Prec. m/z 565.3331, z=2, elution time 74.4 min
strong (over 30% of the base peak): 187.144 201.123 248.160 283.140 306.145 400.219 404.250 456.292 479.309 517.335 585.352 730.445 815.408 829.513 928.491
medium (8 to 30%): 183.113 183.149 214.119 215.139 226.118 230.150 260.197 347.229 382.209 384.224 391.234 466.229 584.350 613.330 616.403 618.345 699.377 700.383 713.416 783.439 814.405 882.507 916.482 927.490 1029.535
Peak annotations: int(VT-18) 183.11; int(VT) 201.12; int(VN) 214.12; y2-18 230.15; y2 248.16; b3-18 283.14; y3 347.23; b4-18 382.21; int(NVLG) 384.22; b4 400.22; y4 404.25; y9(2+) 479.31; y5 517.34; b6 613.33; y6 616.40; y7-17 713.42; y7 730.45; b8 783.44; y8 829.51; b9 882.51
Candidate sequences:
#1 GDKVNVLGVTK, 99%
Mods: none | Error: +1.2 ppm | Backbone bonds with an ion: 8 of 10 | Source protein: Large ribosomal subunit protein uL3 (rplC, Q8KAH2) | Taxon: Chlorobaculum tepidum | Observed mass: 1128.652 Da | Stretches of unproven order: G1-D2, T10-K11

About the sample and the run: Species: Chlorobaculum tepidum TLS. The enzyme used for digestion was trypsin. Tandem mass spectra were obtained by HCD.